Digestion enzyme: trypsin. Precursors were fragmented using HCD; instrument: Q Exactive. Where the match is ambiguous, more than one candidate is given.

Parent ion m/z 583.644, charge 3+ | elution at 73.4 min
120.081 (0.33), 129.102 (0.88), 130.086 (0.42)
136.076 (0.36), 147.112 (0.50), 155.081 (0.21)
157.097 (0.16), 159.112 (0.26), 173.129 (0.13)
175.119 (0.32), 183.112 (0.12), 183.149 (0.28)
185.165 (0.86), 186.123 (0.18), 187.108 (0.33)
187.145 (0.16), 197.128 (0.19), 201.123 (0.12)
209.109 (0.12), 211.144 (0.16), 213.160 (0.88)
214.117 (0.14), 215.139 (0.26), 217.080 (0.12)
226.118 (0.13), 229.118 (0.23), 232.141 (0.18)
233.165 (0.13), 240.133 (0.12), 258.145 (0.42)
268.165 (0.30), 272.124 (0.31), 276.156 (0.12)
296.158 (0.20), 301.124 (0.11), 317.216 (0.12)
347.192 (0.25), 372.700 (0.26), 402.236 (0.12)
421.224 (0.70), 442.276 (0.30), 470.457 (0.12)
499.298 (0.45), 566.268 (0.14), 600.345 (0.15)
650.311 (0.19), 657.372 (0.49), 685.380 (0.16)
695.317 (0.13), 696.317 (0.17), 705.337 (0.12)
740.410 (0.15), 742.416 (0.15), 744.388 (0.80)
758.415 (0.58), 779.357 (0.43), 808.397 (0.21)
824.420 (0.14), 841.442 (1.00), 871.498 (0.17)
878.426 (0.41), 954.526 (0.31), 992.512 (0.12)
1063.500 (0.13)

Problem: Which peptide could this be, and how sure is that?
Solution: KSGVDYEVITGTGPLGR
Certainty: 0.99

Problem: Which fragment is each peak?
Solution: 136.08 = imm Y, 175.12 = y1, 232.14 = y2, 268.17 = internal GPL, 272.12 = internal GVD, 442.28 = y4, 499.30 = y5, 600.35 = y6, 650.31 = b6, 657.37 = y7, 740.41 = y8-H2O, 758.42 = y8, 779.36 = b7, 871.50 = y9, 878.43 = b8

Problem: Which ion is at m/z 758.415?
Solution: The signal at m/z 758.415 corresponds to y8, namely the last 8 residues (TGTGPLGR), charge 1+.

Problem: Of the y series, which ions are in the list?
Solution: y1, y2, y4, y5, y6, y7, y8 and y9.